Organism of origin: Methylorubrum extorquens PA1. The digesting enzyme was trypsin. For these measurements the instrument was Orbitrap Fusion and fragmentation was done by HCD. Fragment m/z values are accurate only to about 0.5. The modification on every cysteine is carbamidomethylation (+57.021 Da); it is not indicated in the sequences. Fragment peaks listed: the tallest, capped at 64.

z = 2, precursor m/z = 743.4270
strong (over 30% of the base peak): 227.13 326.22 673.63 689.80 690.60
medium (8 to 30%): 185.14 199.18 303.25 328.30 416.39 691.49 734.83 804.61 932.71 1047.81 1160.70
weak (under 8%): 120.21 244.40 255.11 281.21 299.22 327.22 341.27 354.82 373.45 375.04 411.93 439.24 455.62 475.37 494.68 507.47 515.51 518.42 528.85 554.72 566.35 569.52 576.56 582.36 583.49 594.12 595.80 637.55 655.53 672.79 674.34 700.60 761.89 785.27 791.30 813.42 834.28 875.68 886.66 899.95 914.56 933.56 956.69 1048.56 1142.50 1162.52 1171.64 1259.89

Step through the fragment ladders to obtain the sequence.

The precursor at m/z 743.4270 with charge 2+ has a neutral mass of 1484.839 Da.

Take water plus a proton (19.018) as the start and read the y series from the C-terminus:
y2 303.25: +284.23 = a gap, perhaps F + H, or H + M(+15.99), or K/Q + R
y3 416.39: +113.14 = L/I
y4 515.51: +99.12 = V
y6 673.63: +158.12 = a gap, perhaps A + S, or G + T
y7 804.61: +130.98 = M
y8 875.68: +71.07 = A
y9 932.71: +57.03 = G
y10 1047.81: +115.10 = D
y11 1160.70: +112.89 = L/I
y12 1259.89: +99.19 = V
The gap from the last y ion to the whole peptide (MH+) is 225.96, which corresponds to a gap, perhaps E + P, or L/I + L/I

Reading the b ions from the N-terminus, with a proton (1.007) as the start:
b2 227.13: +226.12 = a gap, perhaps E + P, or L/I + L/I
b3 326.22: +99.09 = V
b4 439.24: +113.02 = L/I
b ion 813.42: +374.18 = residues not identified by this step

So far the sequence reads <gap 226.12>VLDGAM<gap 158.12>VL<gap 284.23>, with masses in place of the unread parts. L stands for leucine or isoleucine, which have the same mass.

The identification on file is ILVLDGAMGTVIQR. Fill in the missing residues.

The gap of 226.12 is IL, calculated 226.168.
The gap of 158.12 is GT, calculated 158.069.
The gap of 284.23 is QR, calculated 284.160.
Whole peptide: calculated 1484.838 Da, measured 1484.839.

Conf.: 0.99
Fragment annotation: 199.18 is a2+, 227.13 is b2+, 303.25 is y2+, 326.22 is b3+, 416.39 is y3+, 439.24 is b4+, 515.51 is y4+, 583.49 is a6+, 655.53 is y6-H2O+, 673.63 is y6+, 734.83 is parent-H2O++, 804.61 is y7+, 813.42 is b8+, 875.68 is y8+, 914.56 is y9-H2O+, 932.71 is y9+, 933.56 is y9+ isotope, 1047.81 is y10+, 1160.70 is y11+, 1259.89 is y12+